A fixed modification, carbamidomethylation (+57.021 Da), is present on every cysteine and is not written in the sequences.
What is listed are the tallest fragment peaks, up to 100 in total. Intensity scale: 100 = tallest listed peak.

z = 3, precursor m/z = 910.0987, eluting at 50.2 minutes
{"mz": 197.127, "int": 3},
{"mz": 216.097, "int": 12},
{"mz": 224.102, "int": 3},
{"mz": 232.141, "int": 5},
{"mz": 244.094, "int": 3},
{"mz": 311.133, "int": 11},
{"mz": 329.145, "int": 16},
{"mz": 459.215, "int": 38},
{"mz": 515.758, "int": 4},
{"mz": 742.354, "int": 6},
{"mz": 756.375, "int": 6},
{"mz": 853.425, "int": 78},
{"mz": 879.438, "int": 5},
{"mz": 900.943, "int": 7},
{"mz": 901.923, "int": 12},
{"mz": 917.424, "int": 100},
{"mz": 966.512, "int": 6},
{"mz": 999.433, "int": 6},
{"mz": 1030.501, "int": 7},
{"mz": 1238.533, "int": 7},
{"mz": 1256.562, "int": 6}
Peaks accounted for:
y(2) 232.141
y(11) 917.424
y(11)²⁺ 459.215
y(12) 1030.501
y(12)²⁺ 515.758
b(4) 329.145
b(10) 999.433
b(13) 1256.562
y(10)-CH4SO 756.375
y(11)-CH4SO 853.425
y(12)-CH4SO 966.512
b(3)-H2O 224.102
b(4)-H2O 311.133
b(13)-H2O 1238.533
int QS 216.097
Shortlist:
#1 SGPSPPM(+15.99)QSNLGSVGASQLPGGGM(+15.99)GGGVGR 0.60
Neutral mass: 2727.274 Da

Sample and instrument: The sample was sourced from Phaeocystis antarctica. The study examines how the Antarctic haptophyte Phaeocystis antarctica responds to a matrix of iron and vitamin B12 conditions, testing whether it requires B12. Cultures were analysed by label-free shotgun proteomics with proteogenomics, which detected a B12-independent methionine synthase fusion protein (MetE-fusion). Digestion was done with trypsin. The experiment used Q Exactive as its mass spectrometer.